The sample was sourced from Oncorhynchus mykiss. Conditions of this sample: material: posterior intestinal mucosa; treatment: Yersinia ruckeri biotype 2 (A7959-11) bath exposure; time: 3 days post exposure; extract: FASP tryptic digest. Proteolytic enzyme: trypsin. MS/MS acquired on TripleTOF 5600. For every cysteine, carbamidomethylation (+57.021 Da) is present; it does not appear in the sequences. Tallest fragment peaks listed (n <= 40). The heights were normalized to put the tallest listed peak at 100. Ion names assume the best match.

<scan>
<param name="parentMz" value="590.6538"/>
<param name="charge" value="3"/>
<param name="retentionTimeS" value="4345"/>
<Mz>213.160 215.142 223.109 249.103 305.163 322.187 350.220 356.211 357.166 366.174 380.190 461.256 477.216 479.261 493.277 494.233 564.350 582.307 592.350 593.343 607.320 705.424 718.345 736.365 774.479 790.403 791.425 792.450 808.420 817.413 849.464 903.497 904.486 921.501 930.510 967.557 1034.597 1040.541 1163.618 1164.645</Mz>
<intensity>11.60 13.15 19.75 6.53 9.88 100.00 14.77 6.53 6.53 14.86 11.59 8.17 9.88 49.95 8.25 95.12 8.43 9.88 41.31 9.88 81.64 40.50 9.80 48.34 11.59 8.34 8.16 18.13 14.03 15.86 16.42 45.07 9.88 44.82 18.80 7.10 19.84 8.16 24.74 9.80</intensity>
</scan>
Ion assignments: y2 +FR (322.19), y4 +GD (494.23), y5 +L (607.32), y6 +E (736.37), b2 +IV (213.16), b3 +H (350.22), b4 +E (479.26), b5 +I (592.35), b6 +L (705.42), b7 +S (792.45), b8 +E (921.50), b8^2 (461.26), b9 +L (1034.60), b10 +E (1163.62), y2-NH3 (305.16), y4-NH3 (477.22), y6-H2O (718.35), b8-H2O (903.50), a5 (564.35), internal-VHE (366.17), internal-HEI (380.19), internal-HEIL (493.28)
Suggested sequence: IVHEILSELELGDFR
Assignment confidence: firm
Other possibilities: -
Theoretical neutral mass: 1768.9359 Da
Precursor error: +2.0 ppm
Explained intensity: 78%
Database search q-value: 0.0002
Observed mass: 1768.940 Da